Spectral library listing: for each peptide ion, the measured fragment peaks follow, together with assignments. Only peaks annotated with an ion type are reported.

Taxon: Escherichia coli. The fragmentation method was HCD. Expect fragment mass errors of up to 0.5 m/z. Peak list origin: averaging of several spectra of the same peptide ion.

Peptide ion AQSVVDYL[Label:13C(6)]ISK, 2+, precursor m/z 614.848
mass=200.23, height=181 b(2)
mass=269.16, height=253 b(3)-18
mass=287.22, height=166 b(3)
mass=368.24, height=80 b(4)-18
mass=466.44, height=115 y(4)
mass=485.29, height=178 b(5)
mass=629.41, height=194 y(5)
mass=744.47, height=274 y(6)
mass=745.47, height=98 y(6) isotope
mass=843.58, height=558 y(7)
mass=844.59, height=160 y(7) isotope
mass=942.62, height=193 y(8)
mass=943.60, height=82 y(8) isotope
mass=1029.62, height=1000 y(9)
mass=1030.62, height=381 y(9) isotope
mass=1140.72, height=68 y(10)-17
Certainty: 99%

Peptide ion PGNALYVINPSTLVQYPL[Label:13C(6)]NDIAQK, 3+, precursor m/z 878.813
mass=340.20, height=162 b(4)
mass=453.26, height=257 b(5)
mass=534.41, height=117 y(9)(2+)
mass=616.41, height=339 b(6)
mass=617.38, height=119 b(6) isotope
mass=698.43, height=125 b(7)-17
mass=715.42, height=377 b(7)
mass=716.46, height=193 b(7) isotope
mass=807.49, height=103 y(7)
mass=828.49, height=371 b(8)
mass=829.48, height=158 b(8) isotope
mass=904.56, height=1000 y(8)
mass=905.59, height=291 y(8) isotope
mass=925.50, height=128 b(9)-17
mass=942.59, height=341 b(9)
mass=943.56, height=186 b(9) isotope
mass=1067.64, height=382 y(9)
mass=1068.61, height=231 y(9) isotope
mass=1178.66, height=269 y(10)-17
mass=1179.65, height=186 y(10)-17 isotope
mass=1195.68, height=266 y(10)
mass=1196.72, height=122 y(10) isotope
mass=1209.69, height=302 b(12)-18
mass=1210.73, height=188 b(12)-18 isotope
mass=1227.64, height=109 b(12)
mass=1294.73, height=151 y(11)
mass=1295.79, height=106 y(11) isotope
Certainty: 99%